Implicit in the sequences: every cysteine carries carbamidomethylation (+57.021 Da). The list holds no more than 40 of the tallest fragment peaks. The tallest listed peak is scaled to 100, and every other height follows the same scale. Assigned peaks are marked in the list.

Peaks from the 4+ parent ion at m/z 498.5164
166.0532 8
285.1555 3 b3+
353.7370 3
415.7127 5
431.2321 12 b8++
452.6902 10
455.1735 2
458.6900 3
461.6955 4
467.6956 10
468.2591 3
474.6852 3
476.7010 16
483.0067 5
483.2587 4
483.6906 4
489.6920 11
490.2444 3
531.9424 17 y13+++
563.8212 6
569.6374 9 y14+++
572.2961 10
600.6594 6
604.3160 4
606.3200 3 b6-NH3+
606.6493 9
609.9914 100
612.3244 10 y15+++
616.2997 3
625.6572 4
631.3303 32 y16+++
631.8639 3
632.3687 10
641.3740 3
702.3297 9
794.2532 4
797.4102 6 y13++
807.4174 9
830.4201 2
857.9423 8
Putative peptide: VGQIPQHTTEQHIRSLF (90%)
Chemical formula: C88H139N27O26
Calculated mass: 1990.0385 Da
Bonds covered: 5 of 16
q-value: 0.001
Neutral mass: 1990.036 Da

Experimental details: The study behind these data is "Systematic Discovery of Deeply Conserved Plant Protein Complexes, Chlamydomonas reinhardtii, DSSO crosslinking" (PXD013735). This one is from Chlamydomonas reinhardtii. Recorded for this sample: run type: fraction series; strain: UTEX 90; material: whole-cell native extract; treatment: DSSO crosslinking (0.5 mM, 1 hour); extract: size exclusion chromatography fraction of native extract; fraction: SEC fraction 14. Proteins were subjected to digestion with chymotrypsin. Peptides were fragmented with CID and the spectra were recorded on Orbitrap Fusion Lumos.